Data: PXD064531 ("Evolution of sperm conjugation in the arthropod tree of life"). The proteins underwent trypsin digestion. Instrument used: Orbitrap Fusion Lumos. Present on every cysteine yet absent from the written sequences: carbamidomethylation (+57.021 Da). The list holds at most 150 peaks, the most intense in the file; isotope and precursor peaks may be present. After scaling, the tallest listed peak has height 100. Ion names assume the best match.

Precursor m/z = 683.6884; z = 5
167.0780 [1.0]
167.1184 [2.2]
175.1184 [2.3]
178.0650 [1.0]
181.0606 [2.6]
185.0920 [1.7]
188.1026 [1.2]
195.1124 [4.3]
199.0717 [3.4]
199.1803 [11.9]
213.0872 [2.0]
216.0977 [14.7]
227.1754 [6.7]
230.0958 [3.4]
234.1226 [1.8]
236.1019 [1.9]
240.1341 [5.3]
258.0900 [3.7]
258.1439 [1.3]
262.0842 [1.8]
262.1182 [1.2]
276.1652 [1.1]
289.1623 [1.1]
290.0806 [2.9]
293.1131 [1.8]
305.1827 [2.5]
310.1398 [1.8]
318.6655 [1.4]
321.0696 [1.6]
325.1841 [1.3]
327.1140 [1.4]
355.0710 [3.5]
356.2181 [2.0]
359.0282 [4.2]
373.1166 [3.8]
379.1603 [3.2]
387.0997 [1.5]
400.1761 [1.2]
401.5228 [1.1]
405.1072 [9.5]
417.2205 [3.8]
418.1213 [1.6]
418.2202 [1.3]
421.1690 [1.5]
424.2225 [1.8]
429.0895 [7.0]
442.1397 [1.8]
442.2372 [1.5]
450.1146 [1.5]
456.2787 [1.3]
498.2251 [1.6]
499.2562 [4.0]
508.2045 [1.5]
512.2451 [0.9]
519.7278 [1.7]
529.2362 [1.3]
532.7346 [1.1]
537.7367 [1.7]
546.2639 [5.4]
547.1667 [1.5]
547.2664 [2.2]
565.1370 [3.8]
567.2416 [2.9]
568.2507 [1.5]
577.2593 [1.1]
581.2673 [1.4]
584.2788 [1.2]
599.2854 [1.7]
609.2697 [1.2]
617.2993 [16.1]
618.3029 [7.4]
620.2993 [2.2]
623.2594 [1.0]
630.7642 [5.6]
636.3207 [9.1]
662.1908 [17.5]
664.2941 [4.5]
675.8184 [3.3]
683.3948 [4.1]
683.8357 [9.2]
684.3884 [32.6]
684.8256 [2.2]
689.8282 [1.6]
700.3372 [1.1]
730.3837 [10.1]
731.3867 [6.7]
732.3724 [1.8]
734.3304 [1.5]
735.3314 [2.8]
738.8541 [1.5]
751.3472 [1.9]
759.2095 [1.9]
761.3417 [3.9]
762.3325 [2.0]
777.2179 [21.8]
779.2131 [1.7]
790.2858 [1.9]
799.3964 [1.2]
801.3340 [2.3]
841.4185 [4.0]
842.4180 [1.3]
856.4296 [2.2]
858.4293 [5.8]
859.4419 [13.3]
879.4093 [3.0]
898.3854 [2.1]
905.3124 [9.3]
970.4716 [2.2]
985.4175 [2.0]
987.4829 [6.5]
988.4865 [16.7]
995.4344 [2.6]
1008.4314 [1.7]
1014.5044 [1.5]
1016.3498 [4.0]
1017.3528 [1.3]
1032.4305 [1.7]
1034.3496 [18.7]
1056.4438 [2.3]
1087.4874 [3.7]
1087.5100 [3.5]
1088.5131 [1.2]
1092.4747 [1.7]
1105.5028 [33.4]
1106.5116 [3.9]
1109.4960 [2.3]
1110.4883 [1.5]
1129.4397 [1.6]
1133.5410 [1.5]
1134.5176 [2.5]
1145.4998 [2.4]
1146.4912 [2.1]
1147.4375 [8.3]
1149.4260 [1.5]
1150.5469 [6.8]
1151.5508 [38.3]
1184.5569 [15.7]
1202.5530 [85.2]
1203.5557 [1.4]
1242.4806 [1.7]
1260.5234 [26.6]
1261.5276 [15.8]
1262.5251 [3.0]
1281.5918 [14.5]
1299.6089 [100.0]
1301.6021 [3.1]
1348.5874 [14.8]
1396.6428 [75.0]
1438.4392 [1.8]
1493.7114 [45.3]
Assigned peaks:
internal PP-CO 167.1184
internal PD-CO 185.0920
internal PP 195.1124
a2 199.1803
internal PD 213.0872
b2 227.1754
internal PC-CO 230.0958
internal EK-H2O 240.1341
internal PC 258.0900
internal EK 258.1439
internal CE-CO 262.0842
internal CE 290.0806
y3 305.1827
internal DPP 310.1398
y6^2 318.6655
internal CC 321.0696
b3 356.2181
internal PDC 373.1166
internal CED-H2O 387.0997
y11^3 401.5228
internal CED 405.1072
internal PCC 418.1213
y4 442.2372
internal CCE 450.1146
internal PCCE 547.1667
internal DCCE 565.1370
internal PPEQD 567.2416
b10^2 630.7642
y6 636.3207
internal PDCCE 662.1908
internal PPPEQD 664.2941
y13-H2O^2 689.8282
y14-NH3^2 738.8541
y7 751.3472
internal PDCCED 777.2179
b7 856.4296
y8 879.4093
y10-H2O 1087.4874
y10 1105.5028
y10 M+1 1106.5116
b9 1145.4998
y11 1202.5530
y11 M+1 1203.5557
b10 1260.5234
b10 M+1 1261.5276
b10 M+2 1262.5251
y12-H2O 1281.5918
y12 1299.6089
y14 1493.7114
Rank 1: ILEKPDCCEDPCCEDPPPPPEQDHGHSAK (99%)
Calculated monoisotopic mass: 3413.4057 Da | Precursor error: -0.0 ppm | Share of listed intensity explained: 50% | Bonds covered: 14 of 28 | Neutral mass: 3413.406 Da